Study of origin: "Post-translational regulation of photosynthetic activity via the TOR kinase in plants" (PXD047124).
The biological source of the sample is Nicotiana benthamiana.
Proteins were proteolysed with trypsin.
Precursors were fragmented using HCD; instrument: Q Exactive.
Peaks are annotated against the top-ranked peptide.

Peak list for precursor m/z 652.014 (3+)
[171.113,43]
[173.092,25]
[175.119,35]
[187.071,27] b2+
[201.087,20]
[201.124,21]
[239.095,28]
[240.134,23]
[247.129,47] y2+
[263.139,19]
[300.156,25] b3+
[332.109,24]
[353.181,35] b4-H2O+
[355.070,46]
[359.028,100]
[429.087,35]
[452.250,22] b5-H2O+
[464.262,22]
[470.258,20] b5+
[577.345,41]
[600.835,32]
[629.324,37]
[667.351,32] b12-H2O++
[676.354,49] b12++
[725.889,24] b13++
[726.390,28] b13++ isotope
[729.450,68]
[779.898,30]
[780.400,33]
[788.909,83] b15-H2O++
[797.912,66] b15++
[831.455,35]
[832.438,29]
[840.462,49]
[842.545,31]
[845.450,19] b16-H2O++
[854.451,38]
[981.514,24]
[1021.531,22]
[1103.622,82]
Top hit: EGIAVEKPIYNHVSGLLD
P(correct): 90%
Runners-up: -
Theoretical neutral mass: 1953.0207 Da; Explained intensity: 32%; Bonds covered: 7 of 17